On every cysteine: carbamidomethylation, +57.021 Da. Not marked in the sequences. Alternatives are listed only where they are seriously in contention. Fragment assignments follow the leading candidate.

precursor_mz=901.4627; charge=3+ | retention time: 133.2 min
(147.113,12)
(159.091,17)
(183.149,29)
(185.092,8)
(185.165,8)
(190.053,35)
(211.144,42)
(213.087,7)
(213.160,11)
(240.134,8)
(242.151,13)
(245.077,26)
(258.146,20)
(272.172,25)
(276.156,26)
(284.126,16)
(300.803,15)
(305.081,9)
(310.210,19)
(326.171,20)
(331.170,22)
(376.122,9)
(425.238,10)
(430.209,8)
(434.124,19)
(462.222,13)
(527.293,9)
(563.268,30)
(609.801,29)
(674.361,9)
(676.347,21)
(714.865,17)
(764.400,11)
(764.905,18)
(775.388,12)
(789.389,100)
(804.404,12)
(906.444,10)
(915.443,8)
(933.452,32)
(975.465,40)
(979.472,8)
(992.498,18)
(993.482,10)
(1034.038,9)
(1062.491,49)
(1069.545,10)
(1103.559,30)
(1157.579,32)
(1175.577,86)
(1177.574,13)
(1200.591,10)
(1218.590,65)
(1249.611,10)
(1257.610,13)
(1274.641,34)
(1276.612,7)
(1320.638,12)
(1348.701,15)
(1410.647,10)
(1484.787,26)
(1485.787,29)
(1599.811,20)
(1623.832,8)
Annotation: [(147.113, "y1 +K"), (276.156, "y2 +E"), (462.222, "y4 +AD"), (563.268, "y5 +T"), (676.347, "y6 +L"), (804.404, "y7 +Q"), (933.452, "y8 +E"), (1062.491, "y9 +E"), (1175.577, "y10 +L"), (1274.641, "y11 +V"), (1484.787, "y13 +PL"), (1599.811, "y14 +D"), (331.170, "b3 +SSR"), (527.293, "b5 +PV"), (674.361, "b6 +F"), (789.389, "b7 +D"), (975.465, "b8 +W"), (1103.559, "b9 +K"), (1218.590, "b10 +D"), (609.801, "b10^2"), (714.865, "b12^2 +PL"), (764.400, "b13^2 +V"), (258.146, "y2-H2O"), (915.443, "y8-H2O"), (1157.579, "y10-H2O"), (1257.610, "y11-NH3"), (1200.591, "b10-H2O"), (1623.832, "b14-NH3"), (183.149, "PL-CO internal"), (185.092, "DP-CO internal"), (185.165, "LV-CO internal"), (211.144, "PL internal"), (213.087, "DP internal"), (213.160, "LV internal"), (242.151, "QL internal"), (245.077, "DE internal"), (310.210, "PLV internal"), (326.171, "DPL internal"), (425.238, "DPLV internal"), (430.209, "DWK internal"), (159.091, "imm. W"), (764.905, "b13^2 M+1"), (1485.787, "y13 M+1")]
Candidates:
- SSRPVFDWKDPLVLEEQLTADEK | 99%
Modified residues: none; Molecular formula: C121H188N30O40; Cleavages seen: 17 of 22; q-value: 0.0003; Source protein: Glutaryl-CoA dehydrogenase, mitochondrial (Gcdh, A6IY64); Protein positions: 52-74; Taxon: Rattus norvegicus; Observed mass: 2701.366 Da; Order taken from the database: S1-R3, P4-V5, P11-L12, A20-D21

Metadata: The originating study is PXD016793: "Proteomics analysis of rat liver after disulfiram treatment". Organism(s): Rattus norvegicus. Experimental condition: strain: Sprague-Dawley; material: liver; treatment: disulfiram; dose: 100 mg/kg body weight; medium: standard diet; time: 12 weeks. Digest: trypsin. MS instrument: Q Exactive | fragmentation: HCD.